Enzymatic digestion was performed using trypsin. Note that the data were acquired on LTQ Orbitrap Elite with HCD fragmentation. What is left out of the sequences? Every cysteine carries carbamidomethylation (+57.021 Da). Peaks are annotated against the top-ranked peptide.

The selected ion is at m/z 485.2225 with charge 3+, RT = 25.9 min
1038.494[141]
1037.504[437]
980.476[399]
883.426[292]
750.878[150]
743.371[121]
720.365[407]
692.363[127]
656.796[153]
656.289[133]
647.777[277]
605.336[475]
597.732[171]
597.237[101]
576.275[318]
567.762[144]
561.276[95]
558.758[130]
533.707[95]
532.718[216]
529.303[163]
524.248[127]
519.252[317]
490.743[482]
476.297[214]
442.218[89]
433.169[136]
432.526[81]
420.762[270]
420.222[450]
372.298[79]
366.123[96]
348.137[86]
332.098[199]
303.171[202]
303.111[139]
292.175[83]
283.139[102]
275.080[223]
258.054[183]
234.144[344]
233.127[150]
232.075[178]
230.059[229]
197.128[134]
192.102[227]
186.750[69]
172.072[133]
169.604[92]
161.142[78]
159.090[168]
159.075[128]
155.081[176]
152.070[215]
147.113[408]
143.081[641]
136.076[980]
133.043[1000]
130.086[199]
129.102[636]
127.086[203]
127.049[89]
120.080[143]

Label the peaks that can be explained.
ion	m/z
internal GP-CO	127.09
y1-H2O	129.10
y1-NH3	130.09
imm C(cam)	133.04
imm Y	136.08
b2	143.08
y1	147.11
internal GP	155.08
imm W	159.09
internal NG	172.07
internal AC	232.08
y2	234.14
internal CN	275.08
b3	303.11
y5 2+	303.17
y3	420.22
internal GPYD	433.17
y7 2+	442.22
y8 2+	490.74
y9 2+	519.25
y10-NH3 2+	567.76
y10 2+	576.28
y5	605.34
y11-NH3 2+	647.78
y11 2+	656.29
y11 2+ isotope	656.80
y6	720.37
y7	883.43
y8	980.48
y9	1037.50

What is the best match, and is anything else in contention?
AACNGPYDGKWSK (0.99)